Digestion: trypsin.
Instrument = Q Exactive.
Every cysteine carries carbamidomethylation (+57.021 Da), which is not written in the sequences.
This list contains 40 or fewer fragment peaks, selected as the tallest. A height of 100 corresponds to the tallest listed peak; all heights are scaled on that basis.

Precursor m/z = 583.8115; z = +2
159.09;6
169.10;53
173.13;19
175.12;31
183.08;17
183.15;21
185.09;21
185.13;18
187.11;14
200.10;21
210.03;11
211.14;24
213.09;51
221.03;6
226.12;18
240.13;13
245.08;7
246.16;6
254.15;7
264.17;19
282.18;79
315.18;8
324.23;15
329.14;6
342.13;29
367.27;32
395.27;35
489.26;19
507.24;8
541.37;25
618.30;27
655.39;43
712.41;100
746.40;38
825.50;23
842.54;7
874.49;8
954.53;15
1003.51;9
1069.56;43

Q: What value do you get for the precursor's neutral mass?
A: The value is 1165.608 Da, the product of (m/z − 1.00728) and 2.

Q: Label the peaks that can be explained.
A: 175.12 (y1); 185.09 (a2); 213.09 (b2); 246.16 (y2); 342.13 (b3); 655.39 (y6); 712.41 (y7); 825.50 (y8); 954.53 (y9); 1069.56 (y10)

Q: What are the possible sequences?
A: PDELGPQALAR (almost certain, 99%)

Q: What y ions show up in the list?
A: y1, y2, y6, y7, y8, y9 and y10.

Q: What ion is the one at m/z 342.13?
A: The peak at m/z 342.13 is the ion b3, which here means the first 3 residues (PDE), charge 1+.

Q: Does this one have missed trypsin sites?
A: No missed cleavages.